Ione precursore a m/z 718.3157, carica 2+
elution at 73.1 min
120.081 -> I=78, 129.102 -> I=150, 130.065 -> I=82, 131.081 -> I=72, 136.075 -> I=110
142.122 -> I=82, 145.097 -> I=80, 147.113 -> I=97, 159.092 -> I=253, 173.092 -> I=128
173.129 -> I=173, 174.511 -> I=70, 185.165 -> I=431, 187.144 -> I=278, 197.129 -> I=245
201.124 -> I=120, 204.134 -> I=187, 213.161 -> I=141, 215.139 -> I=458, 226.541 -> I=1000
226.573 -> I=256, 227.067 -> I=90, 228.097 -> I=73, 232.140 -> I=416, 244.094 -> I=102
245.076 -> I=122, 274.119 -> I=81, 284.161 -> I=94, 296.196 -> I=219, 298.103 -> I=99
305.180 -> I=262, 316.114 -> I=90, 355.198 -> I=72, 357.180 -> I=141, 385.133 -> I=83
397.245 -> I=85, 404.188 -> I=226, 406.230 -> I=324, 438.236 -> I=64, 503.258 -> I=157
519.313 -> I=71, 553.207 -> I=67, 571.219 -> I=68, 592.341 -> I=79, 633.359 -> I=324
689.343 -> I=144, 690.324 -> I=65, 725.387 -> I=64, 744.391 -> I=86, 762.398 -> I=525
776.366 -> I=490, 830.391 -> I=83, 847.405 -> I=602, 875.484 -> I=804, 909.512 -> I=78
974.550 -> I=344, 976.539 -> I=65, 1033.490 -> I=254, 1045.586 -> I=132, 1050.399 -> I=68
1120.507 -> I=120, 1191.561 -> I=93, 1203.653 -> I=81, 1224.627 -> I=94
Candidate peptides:
* EDASWASWVGDGR: 99%
PTMs: none | Theoretical neutral mass: 1434.6164 Da | Precursor mass error: +0.3 ppm | Backbone bonds with an ion: 9 of 12 | Protein match: Carnitine O-acetyltransferase, mitochondrial (FOMPIDRAFT_1025351, S8DZF3) | Position in protein: 297-309 | Precursor neutral mass: 1434.617 Da | Order not shown by the fragments: E1-D2, G10-D11, G12-R13
Assignments:
120.081 -> I=78 [n/a], 129.102 -> I=150 [n/a], 130.065 -> I=82 [n/a], 131.081 -> I=72 [n/a], 136.075 -> I=110 [n/a]
142.122 -> I=82 [n/a], 145.097 -> I=80 [n/a], 147.113 -> I=97 [n/a], 159.092 -> I=253 [immonium W], 173.092 -> I=128 [n/a]
173.129 -> I=173 [n/a], 174.511 -> I=70 [n/a], 185.165 -> I=431 [n/a], 187.144 -> I=278 [n/a], 197.129 -> I=245 [n/a]
201.124 -> I=120 [n/a], 204.134 -> I=187 [n/a], 213.161 -> I=141 [n/a], 215.139 -> I=458 [n/a], 226.541 -> I=1000 [n/a]
226.573 -> I=256 [n/a], 227.067 -> I=90 [b2-H2O+], 228.097 -> I=73 [n/a], 232.140 -> I=416 [y2+], 244.094 -> I=102 [n/a]
245.076 -> I=122 [b2+], 274.119 -> I=81 [n/a], 284.161 -> I=94 [n/a], 296.196 -> I=219 [n/a], 298.103 -> I=99 [b3-H2O+]
305.180 -> I=262 [n/a], 316.114 -> I=90 [b3+], 355.198 -> I=72 [n/a], 357.180 -> I=141 [n/a], 385.133 -> I=83 [b4-H2O+]
397.245 -> I=85 [n/a], 404.188 -> I=226 [y4+], 406.230 -> I=324 [n/a], 438.236 -> I=64 [n/a], 503.258 -> I=157 [y5+]
519.313 -> I=71 [n/a], 553.207 -> I=67 [n/a], 571.219 -> I=68 [b5-H2O+], 592.341 -> I=79 [n/a], 633.359 -> I=324 [n/a]
689.343 -> I=144 [y6+], 690.324 -> I=65 [n/a], 725.387 -> I=64 [n/a], 744.391 -> I=86 [n/a], 762.398 -> I=525 [n/a]
776.366 -> I=490 [y7+], 830.391 -> I=83 [y8-NH3+], 847.405 -> I=602 [y8+], 875.484 -> I=804 [n/a], 909.512 -> I=78 [n/a]
974.550 -> I=344 [n/a], 976.539 -> I=65 [n/a], 1033.490 -> I=254 [y9+], 1045.586 -> I=132 [n/a], 1050.399 -> I=68 [n/a]
1120.507 -> I=120 [y10+], 1191.561 -> I=93 [y11+], 1203.653 -> I=81 [n/a], 1224.627 -> I=94 [n/a]

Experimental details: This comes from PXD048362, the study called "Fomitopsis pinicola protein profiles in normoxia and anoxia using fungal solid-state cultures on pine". This sample is of Fomitopsis pinicola origin. The digest was prepared with trypsin. MS used: Orbitrap Exploris 480.